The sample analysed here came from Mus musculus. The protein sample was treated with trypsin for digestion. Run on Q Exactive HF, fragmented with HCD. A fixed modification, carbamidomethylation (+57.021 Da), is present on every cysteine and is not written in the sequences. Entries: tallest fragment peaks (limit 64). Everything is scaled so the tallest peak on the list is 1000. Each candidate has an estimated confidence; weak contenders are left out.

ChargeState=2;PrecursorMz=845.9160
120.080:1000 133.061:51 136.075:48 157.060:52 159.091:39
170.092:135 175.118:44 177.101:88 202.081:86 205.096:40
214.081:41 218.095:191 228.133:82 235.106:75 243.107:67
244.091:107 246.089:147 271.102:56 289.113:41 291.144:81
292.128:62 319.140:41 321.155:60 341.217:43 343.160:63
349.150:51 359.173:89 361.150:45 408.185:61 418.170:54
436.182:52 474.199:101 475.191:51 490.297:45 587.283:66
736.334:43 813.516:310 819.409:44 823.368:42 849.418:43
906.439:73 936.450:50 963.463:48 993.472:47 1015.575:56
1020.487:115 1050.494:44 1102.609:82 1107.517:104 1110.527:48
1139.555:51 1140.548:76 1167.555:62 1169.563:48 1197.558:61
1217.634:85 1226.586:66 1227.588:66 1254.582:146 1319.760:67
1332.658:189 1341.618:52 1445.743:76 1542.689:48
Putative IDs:
1. NMLDDSSDPILTTIR - 99%
Calculated mass: 1689.8244 Da; Precursor mass error: -4.1 ppm; Share of listed intensity explained: 25%; Bonds covered: 8 of 14; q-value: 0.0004; From protein: Glycogen [starch] synthase, muscle (Gys1, Q9Z1E4); Species: Mus musculus; Measured neutral mass: 1689.817 Da
Fragment assignments:
120.080:1000(n/a) 133.061:51(n/a) 136.075:48(n/a) 157.060:52(n/a) 159.091:39(n/a)
170.092:135(n/a) 175.118:44(y1) 177.101:88(n/a) 202.081:86(n/a) 205.096:40(n/a)
214.081:41(n/a) 218.095:191(a2) 228.133:82(n/a) 235.106:75(n/a) 243.107:67(n/a)
244.091:107(n/a) 246.089:147(b2) 271.102:56(n/a) 289.113:41(n/a) 291.144:81(n/a)
292.128:62(n/a) 319.140:41(n/a) 321.155:60(n/a) 341.217:43(n/a) 343.160:63(n/a)
349.150:51(n/a) 359.173:89(b3) 361.150:45(n/a) 408.185:61(n/a) 418.170:54(n/a)
436.182:52(n/a) 474.199:101(b4) 475.191:51(n/a) 490.297:45(y4) 587.283:66(n/a)
736.334:43(n/a) 813.516:310(y7) 819.409:44(n/a) 823.368:42(n/a) 849.418:43(n/a)
906.439:73(n/a) 936.450:50(n/a) 963.463:48(n/a) 993.472:47(n/a) 1015.575:56(y9)
1020.487:115(n/a) 1050.494:44(n/a) 1102.609:82(y10) 1107.517:104(n/a) 1110.527:48(n/a)
1139.555:51(n/a) 1140.548:76(n/a) 1167.555:62(n/a) 1169.563:48(n/a) 1197.558:61(n/a)
1217.634:85(y11) 1226.586:66(n/a) 1227.588:66(n/a) 1254.582:146(n/a) 1319.760:67(n/a)
1332.658:189(y12) 1341.618:52(n/a) 1445.743:76(y13) 1542.689:48(n/a)